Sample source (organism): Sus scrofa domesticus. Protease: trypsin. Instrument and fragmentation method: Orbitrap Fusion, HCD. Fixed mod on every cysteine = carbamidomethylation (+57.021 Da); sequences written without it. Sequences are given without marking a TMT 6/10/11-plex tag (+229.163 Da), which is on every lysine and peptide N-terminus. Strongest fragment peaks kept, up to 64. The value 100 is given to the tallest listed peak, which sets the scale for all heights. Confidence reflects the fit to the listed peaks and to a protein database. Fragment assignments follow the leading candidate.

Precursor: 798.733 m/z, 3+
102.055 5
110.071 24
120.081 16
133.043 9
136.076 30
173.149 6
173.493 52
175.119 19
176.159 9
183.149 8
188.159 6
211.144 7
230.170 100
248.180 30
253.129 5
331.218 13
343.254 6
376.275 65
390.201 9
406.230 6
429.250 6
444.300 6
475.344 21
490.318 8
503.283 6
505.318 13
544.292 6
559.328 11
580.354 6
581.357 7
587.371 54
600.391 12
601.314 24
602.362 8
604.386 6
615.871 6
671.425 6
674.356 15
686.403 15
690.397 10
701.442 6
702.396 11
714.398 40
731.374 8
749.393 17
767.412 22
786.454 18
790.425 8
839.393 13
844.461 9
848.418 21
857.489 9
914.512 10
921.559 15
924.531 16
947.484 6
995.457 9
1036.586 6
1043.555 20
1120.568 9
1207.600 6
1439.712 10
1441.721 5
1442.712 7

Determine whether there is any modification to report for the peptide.
None.

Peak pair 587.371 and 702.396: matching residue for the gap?
The distance between the peaks is 115.025, which fits the residue mass of aspartate (D), 115.027.

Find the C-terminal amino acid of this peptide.
It is lysine (K).

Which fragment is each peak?
y1: 376.275
y2: 490.318
y3: 587.371
y4: 702.396
b3: 544.292
b4: 601.314
b5: 714.398
b7: 924.531
a1: 331.218
a5: 686.403
imm(E): 102.055
imm(F): 120.081
imm(C(cam)): 133.043
tag ion: 230.170

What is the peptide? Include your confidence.
  EANGLPLMESNCFDPNK [very strong]

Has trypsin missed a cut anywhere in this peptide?
No.

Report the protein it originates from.
NADH dehydrogenase [ubiquinone] 1 beta subcomplex subunit 11, mitochondrial (NDUFB11, A0A8D0XB90), residues 140 to 156.

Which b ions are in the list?
b3, b4, b5 and b7.